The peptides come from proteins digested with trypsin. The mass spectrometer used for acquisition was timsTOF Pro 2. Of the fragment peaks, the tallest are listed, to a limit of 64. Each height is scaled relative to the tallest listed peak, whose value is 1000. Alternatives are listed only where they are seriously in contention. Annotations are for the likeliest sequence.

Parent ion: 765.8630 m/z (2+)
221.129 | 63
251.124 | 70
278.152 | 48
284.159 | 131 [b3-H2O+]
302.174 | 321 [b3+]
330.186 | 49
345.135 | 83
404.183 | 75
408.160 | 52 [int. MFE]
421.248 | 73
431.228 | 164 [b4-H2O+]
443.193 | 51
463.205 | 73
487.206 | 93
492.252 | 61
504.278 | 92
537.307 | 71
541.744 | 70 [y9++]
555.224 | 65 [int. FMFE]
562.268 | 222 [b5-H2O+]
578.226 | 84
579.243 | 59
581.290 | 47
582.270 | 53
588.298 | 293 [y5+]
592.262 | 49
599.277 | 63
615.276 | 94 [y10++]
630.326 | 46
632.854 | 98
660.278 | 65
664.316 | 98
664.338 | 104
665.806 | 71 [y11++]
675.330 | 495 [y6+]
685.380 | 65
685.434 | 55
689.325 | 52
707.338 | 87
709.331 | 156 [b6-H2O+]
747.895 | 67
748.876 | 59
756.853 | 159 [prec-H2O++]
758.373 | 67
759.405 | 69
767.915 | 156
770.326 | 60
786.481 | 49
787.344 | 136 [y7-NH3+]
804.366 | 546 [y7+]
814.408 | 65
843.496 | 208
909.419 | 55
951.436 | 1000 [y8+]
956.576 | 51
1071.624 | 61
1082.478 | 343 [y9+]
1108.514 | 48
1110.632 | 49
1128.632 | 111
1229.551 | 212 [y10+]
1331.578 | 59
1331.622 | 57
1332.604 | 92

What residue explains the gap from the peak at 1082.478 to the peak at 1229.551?
The gap amounts to 147.073; the matching residue is phenylalanine (F) at residue mass 147.068.

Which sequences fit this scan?
TVTFMFESPTQDK (0.99)

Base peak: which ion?
The peak at m/z 951.436 is y8+: the last 8 residues (FESPTQDK), charge 1+.